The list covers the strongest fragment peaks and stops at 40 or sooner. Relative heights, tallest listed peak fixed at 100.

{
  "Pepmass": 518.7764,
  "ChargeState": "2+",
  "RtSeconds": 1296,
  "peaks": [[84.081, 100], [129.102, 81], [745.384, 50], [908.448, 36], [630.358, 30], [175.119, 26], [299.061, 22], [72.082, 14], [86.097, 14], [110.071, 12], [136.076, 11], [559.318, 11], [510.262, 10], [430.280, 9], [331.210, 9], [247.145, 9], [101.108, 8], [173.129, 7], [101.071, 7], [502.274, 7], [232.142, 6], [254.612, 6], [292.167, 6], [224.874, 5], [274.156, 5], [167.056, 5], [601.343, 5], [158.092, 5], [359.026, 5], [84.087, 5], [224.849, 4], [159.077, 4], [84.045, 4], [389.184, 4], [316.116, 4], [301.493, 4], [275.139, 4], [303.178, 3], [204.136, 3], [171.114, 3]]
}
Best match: KYDAEVVGR (confidence 99%)
Modifications: none; Theoretical neutral mass: 1035.5349 Da; Precursor mass error: +3.2 ppm; Intensity explained: 63%; Bond coverage: 8 of 8; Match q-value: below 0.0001; Source protein: Trypsin-like peptidase domain-containing protein (OGH68_18200, A0ABY6IAI2); Location: 276-284
Labelled peaks: {"84.081": "imm. K-NH3", "745.384": "y(7)", "908.448": "y(8)", "630.358": "y(6)", "175.119": "y(1)", "72.082": "imm. V", "136.076": "imm. Y", "559.318": "y(5)", "510.262": "precursor-NH3++", "430.280": "y(4)", "331.210": "y(3)", "101.108": "a(1)", "232.142": "y(2)", "292.167": "b(2)", "274.156": "b(2)-H2O", "158.092": "y(1)-NH3", "84.045": "imm. E-H2O", "389.184": "b(3)-H2O", "316.116": "internal DAE", "275.139": "b(2)-NH3"}

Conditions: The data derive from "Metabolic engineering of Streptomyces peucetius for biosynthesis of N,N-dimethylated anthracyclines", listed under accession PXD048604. Sample source (organism): Streptomyces peucetius subsp. caesius. Proteins were digested with trypsin. Fragmentation: HCD; instrument: Q Exactive HF.